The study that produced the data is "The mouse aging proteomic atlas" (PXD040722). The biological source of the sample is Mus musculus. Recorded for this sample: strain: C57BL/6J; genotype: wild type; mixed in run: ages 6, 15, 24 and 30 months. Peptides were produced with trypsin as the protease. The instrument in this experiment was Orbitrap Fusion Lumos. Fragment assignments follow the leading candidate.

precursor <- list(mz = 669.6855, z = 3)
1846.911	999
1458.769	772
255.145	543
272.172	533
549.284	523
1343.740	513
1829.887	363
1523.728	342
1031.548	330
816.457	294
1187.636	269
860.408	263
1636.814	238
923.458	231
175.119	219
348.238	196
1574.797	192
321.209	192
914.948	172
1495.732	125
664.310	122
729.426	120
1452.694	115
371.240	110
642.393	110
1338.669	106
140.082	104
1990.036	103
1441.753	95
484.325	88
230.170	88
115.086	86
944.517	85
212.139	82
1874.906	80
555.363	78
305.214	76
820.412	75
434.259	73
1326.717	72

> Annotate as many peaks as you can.
  175.119 y1 +R
  272.172 y2 +P
  371.240 y3 +V
  484.325 y4 +L
  555.363 y5 +A
  642.393 y6 +S
  729.426 y7 +S
  816.457 y8 +S
  944.517 y9 +Q
  1031.548 y10 +S
  1187.636 y12 +GV
  1343.740 y13 +R
  1458.769 y14 +D
  434.259 b1 +(tmtpro)-E
  549.284 b2 +D
  664.310 b3 +D
  820.412 b4 +R
  1452.694 b11
  1523.728 b12 +A
  1636.814 b13 +L
  255.145 y2-NH3
  1326.717 y13-NH3
  860.408 b5-NH3
  1495.732 a12
  305.214 cleaved tag

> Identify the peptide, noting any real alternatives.
(tmtpro)-EDDRGVSQSSSALVPR, probability 0.99

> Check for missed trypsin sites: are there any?
Missed cleavages: 1; C-terminal to R4.

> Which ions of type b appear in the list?
b1, b2, b3, b4, b11, b12 and b13.

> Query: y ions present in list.
y1, y2, y3, y4, y5, y6, y7, y8, y9, y10, y12, y13 and y14.

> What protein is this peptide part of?
Junctophilin-1 (Jph1, Q9ET80), residues 567 to 582.